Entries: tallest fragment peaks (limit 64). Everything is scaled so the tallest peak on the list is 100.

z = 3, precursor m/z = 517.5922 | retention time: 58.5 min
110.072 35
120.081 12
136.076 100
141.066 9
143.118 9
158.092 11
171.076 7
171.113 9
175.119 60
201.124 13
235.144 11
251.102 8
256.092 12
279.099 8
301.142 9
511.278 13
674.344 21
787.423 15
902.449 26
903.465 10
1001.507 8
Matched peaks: 110.072 imm. H, 136.076 imm. Y, 143.118 a2, 158.092 y1-17, 171.113 b2, 175.119 y1, 251.102 internal DY-28, 279.099 internal DY, 511.278 y4, 674.344 y5, 787.423 y6, 902.449 y7, 1001.507 y8
Putative peptide: LGTDYVDLYQAHR
P(correct): 0.99
Mods: none
Formula: C69H103N19O22
Share of listed intensity explained: 80%
Backbone bonds with an ion: 7 of 12
Measured neutral mass: 1549.755 Da
Order not shown by the fragments: L1-G2, T3-Y5, Q10-H12

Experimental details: This one is from Microbacterium sp. LEw-1055. For digestion, trypsin was used. Instrument: Q Exactive HF.